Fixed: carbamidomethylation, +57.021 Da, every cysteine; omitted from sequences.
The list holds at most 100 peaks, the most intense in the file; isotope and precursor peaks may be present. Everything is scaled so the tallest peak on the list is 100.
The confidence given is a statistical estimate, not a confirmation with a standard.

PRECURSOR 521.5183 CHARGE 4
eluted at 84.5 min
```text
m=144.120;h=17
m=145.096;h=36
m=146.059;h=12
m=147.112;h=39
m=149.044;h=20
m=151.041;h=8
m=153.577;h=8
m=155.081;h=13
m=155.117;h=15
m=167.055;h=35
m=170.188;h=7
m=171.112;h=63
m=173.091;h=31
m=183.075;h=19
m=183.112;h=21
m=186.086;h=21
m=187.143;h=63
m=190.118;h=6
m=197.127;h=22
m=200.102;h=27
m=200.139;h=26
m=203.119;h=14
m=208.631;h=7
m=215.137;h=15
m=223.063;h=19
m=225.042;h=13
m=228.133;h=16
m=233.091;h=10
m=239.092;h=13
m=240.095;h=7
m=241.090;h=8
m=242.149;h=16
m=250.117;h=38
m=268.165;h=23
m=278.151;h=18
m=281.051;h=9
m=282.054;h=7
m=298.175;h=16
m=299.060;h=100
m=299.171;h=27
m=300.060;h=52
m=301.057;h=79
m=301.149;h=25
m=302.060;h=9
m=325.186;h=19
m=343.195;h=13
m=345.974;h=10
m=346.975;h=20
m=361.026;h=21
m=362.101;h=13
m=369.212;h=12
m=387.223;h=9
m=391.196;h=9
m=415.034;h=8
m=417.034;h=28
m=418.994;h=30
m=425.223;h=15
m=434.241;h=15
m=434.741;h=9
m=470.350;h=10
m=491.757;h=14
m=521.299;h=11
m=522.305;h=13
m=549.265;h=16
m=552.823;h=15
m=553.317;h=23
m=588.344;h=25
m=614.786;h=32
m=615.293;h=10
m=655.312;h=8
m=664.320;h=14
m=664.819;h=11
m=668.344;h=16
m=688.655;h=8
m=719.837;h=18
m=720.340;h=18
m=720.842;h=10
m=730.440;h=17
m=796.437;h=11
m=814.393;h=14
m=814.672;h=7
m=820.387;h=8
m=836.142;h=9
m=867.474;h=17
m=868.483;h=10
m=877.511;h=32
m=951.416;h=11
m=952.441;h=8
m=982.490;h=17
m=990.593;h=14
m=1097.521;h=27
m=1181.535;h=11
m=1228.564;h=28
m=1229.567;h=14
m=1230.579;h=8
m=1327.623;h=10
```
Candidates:
  GLATITAQVMDDAKDKFMK | very high, 99%
Modifications: none
Error: -2.3 ppm
Bonds covered: 15 of 18
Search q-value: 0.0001
Protein match: Light-independent protochlorophyllide reductase subunit B-like C-terminal domain-containing protein (NITMOv2_0340, A0A0K2G743)
Location: 230-248
Measured neutral mass: 2082.044 Da
Residues the ladder does not order: G1-L2, T6-Q8
Peak assignments: 147.112: y(1) | 278.151: y(2) | 425.223: y(3) | 553.317: y(4) | 668.344: y(5) | 796.437: y(6) | 867.474: y(7) | 434.241: y(7)^2 | 982.490: y(8) | 491.757: y(8)^2 | 1097.521: y(9) | 549.265: y(9)^2 | 1228.564: y(10) | 614.786: y(10)^2 | 1327.623: y(11) | 664.320: y(11)^2 | 814.393: y(14)^2 | 171.112: b(2) | 242.149: b(3) | 343.195: b(4) | 655.312: y(11)-H2O^2 | 719.837: y(12)-NH3^2 | 325.186: b(4)-H2O | 299.171: int(AQV) | 301.149: int(TAQ) | 362.101: int(MDD) | 387.223: int(ATIT) | 391.196: int(DKF) | 434.741: y(7)^2 iso1 | 615.293: y(10)^2 iso1 | 664.819: y(11)^2 iso1 | 720.340: y(12)-NH3^2 iso1 | 720.842: y(12)-NH3^2 iso2 | 868.483: y(7) iso1 | 1229.567: y(10) iso1 | 1230.579: y(10) iso2

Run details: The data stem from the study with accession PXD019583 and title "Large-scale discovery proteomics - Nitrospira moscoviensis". The sample is from Nitrospira moscoviensis. Recorded for this sample: run type: fraction series; strain: M-1; genome: NZ_CP011801.1; material: cells; medium: NOB mineral salts medium with nitrite; setting: membrane bioreactor, steady state; extract: soluble protein fraction, high pH reversed-phase fractionated; fraction: high pH fraction 7. The peptides result from digestion with trypsin. Instrument | Q Exactive.